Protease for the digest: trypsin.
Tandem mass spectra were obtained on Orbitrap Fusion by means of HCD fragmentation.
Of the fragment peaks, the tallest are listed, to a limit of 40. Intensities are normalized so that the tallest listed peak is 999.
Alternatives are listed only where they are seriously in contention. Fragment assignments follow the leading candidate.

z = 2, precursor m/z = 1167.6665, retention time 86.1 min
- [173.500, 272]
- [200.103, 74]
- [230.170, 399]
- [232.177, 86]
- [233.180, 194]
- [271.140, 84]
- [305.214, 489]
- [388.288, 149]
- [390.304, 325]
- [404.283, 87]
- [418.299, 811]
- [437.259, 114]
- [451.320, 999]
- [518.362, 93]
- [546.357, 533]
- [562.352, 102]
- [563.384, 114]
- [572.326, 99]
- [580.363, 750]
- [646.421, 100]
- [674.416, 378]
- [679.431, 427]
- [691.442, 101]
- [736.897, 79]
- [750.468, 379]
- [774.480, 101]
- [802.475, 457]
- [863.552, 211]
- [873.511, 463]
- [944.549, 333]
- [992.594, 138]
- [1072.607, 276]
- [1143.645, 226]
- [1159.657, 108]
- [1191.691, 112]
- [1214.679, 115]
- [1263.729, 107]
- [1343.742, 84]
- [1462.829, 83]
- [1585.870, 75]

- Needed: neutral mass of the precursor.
  First m/z − 1.00728, then × 2: 2333.318 Da.

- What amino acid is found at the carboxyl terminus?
  It is lysine (K).

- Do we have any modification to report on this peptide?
  Yes, this peptide carries a TMTpro tag on the N-terminus and a TMTpro tag on K16.

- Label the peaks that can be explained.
  451.32 [y1 +K[+304.2071]], 580.36 [y2 +E], 679.43 [y3 +V], 750.47 [y4 +A], 863.55 [y5 +L], 992.59 [y6 +E], 1191.69 [y8 +AQ], 418.30 [b1 +[+304.2071]-L], 546.36 [b2 +Q], 674.42 [b3 +Q], 802.48 [b4 +Q], 873.51 [b5 +A], 944.55 [b6 +A], 1072.61 [b7 +Q], 1143.65 [b8 +A], 1214.68 [b9 +A], 562.35 [y2-H2O], 390.30 [a1], 518.36 [a2], 646.42 [a3], 774.48 [a4], 200.10 [internal QA], 271.14 [internal QAA], 305.21 [cleaved tag]

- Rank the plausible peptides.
  1. [+304.2071]-LQQQAAQAAQELAVEK[+304.2071] (prob. 0.99)